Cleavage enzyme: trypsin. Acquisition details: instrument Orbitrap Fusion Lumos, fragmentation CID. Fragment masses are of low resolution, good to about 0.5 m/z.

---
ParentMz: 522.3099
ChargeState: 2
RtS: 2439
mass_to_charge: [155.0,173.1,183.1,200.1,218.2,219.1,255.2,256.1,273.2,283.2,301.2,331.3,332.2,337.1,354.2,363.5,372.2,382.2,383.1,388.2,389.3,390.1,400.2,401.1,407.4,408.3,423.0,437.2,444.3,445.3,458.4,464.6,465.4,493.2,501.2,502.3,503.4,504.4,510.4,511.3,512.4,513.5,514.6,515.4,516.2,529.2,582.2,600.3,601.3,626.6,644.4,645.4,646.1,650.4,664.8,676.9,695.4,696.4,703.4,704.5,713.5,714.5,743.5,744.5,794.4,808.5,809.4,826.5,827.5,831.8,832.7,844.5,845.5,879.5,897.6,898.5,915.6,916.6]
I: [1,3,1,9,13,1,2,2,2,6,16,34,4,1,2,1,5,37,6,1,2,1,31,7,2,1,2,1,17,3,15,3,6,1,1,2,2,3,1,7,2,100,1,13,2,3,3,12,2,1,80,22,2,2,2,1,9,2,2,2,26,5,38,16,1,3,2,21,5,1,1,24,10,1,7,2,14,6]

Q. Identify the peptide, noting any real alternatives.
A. GAATVEALIAK - 99%

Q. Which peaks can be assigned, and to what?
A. prec-H2O 2+ at 513.5, y6 at 644.4, y7 at 743.5, b5-H2O at 382.2, y3 at 331.3, b5 at 400.2, b8 at 713.5, y8 at 844.5, y6 isotope at 645.4, b9 at 826.5, y4 at 444.3, y7 isotope at 744.5, b4 at 301.2, y9 2+ at 458.4, y9 at 915.6, y2 at 218.2, y5 at 515.4, b7 at 600.3, y8 isotope at 845.5, b3 at 200.1, b8-H2O at 695.4, b6-H2O at 511.3, b5 isotope at 401.1, y9 isotope at 916.6, b4-H2O at 283.2, b5-H2O isotope at 383.1, b8 isotope at 714.5, b9-H2O at 808.5, b7-H2O at 582.2, b6 at 529.2, y4 isotope at 445.3, y8 2+ at 423.0, b6-H2O isotope at 512.4, y5 isotope at 516.2, b9-H2O isotope at 809.4, b7 isotope at 601.3

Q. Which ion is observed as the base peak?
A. At m/z 513.5 the ion is prec-H2O 2+, which denotes the whole peptide after loss of water.

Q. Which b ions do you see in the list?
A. b3, b4, b5, b6, b7, b8 and b9.

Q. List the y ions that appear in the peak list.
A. y2, y3, y4, y5, y6, y7, y8 and y9.

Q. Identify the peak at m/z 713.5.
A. The ion b8 accounts for m/z 713.5: the first 8 residues (GAATVEAL), charge 1+.